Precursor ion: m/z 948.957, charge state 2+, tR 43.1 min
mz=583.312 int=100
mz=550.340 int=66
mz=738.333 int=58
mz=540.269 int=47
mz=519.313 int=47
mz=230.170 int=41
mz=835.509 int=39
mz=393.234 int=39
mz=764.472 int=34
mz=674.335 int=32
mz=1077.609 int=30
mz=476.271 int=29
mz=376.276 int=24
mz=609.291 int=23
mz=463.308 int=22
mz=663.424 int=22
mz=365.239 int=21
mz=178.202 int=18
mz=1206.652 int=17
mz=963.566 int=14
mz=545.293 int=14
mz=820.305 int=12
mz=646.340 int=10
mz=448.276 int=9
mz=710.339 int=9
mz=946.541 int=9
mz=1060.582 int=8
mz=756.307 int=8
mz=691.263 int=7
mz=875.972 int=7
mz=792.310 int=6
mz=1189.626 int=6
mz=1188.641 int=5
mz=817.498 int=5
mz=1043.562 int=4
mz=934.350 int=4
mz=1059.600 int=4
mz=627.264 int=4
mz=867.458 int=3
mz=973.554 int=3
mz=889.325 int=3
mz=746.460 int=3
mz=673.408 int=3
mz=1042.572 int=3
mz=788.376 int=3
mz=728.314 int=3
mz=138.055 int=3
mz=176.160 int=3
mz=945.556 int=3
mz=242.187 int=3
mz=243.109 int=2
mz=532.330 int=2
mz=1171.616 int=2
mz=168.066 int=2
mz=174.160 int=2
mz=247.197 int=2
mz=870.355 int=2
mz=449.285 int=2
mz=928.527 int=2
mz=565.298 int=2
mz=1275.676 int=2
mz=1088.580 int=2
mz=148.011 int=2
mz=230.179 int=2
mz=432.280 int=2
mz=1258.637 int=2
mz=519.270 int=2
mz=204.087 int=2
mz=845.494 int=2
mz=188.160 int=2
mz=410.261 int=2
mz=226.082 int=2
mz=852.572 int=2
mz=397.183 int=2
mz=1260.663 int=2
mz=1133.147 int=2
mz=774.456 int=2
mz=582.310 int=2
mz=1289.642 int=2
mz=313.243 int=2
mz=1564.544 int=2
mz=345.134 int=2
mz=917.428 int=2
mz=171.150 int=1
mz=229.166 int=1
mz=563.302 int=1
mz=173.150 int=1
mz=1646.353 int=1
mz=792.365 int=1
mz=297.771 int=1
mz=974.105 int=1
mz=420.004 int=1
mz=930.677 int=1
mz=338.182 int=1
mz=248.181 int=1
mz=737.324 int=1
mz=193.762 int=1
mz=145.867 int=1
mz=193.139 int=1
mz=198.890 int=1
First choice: (+229.16)-YM(+15.99)C(+47.98)ENQATISSK(+229.16) (strong)
Mods: a TMT 6/10/11-plex tag on the N-terminus, oxidation on M2, trioxidation on C3 and a TMT 6/10/11-plex tag on K12
Intensity explained: 55%
Bonds covered: 11 of 11
Measured neutral mass: 1895.899 Da
Order not shown by the fragments: none
Ions assigned: 230.17 (cleaved tag), 243.11 (int. NQ), 365.24 (a1), 376.28 (y1), 393.23 (b1), 463.31 (y2), 476.27 (b2-CH4SO), 532.33 (y3-H2O), 540.27 (b2), 550.34 (y3), 627.26 (b3-CH4SO), 663.42 (y4), 691.26 (b3), 746.46 (y5-H2O), 756.31 (b4-CH4SO), 764.47 (y5), 792.31 (a4), 817.50 (y6-H2O), 820.31 (b4), 835.51 (y6), 870.36 (b5-CH4SO), 934.35 (b5), 945.56 (y7-H2O), 946.54 (y7-NH3), 963.57 (y7), 1059.60 (y8-H2O), 1060.58 (y8-NH3), 1077.61 (y8), 1188.64 (y9-H2O), 1189.63 (y9-NH3), 1206.65 (y9)

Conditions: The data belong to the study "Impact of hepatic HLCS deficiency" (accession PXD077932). The sample comes from Mus musculus. The sample: run type: fraction series; material: liver; genotype: Hlcs floxed; time: 24 h fasted; tmt mix: eGFP-injected control and iCre-injected Hlcs liver knockout; fraction: 16. Enzyme used for proteolysis: trypsin. Recorded with HCD fragmentation (instrument: Orbitrap Fusion Lumos).